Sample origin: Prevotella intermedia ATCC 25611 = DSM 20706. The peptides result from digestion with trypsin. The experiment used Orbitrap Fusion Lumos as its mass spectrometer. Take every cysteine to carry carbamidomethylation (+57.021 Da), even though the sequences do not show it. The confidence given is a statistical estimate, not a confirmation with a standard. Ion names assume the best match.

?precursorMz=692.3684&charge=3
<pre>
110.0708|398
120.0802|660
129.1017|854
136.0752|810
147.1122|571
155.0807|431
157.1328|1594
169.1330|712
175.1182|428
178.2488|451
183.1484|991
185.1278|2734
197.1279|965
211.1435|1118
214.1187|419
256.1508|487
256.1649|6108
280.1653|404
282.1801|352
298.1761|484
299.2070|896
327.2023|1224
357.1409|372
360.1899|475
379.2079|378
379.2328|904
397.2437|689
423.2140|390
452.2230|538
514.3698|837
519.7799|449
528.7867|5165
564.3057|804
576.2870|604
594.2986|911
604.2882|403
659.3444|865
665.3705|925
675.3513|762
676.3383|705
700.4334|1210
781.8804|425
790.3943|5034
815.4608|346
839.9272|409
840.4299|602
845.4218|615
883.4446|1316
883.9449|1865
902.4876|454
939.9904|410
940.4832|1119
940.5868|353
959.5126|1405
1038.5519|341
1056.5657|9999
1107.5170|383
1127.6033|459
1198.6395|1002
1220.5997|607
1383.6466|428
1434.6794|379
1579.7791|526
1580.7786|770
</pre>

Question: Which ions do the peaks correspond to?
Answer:
- immonium F, 120.0802
- y1-H2O, 129.1017
- immonium Y, 136.0752
- y1, 147.1122
- a2, 169.1330
- b2, 197.1279
- internal PLS-H2O, 280.1653
- internal PLS, 298.1761
- internal PVY, 360.1899
- b4-H2O, 379.2328
- b4, 397.2437
- y7++, 423.2140
- y17+++, 659.3444
- y13-NH3++, 781.8804
- y13++, 790.3943
- y14++, 839.9272
- y14++ isotope, 840.4299
- y7, 845.4218
- y15++, 883.4446
- y15++ isotope, 883.9449
- y16++, 939.9904
- y9, 1107.5170
- y10, 1220.5997
- y13, 1579.7791
- y13 isotope, 1580.7786

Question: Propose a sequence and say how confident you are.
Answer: VPLSVPVYIFDNRNEANK
Probability: 99%
Another precursor seems to contribute: ALAAPGSDADLILR [z=2] - y1 175.1182, b2 185.1278, b3 256.1649, b4 327.2023, y4 514.3698, y6 700.4334, y7 815.4608, y8 902.4876, y9 959.5126, y10 1056.5657, y11 1127.6033, y12 1198.6395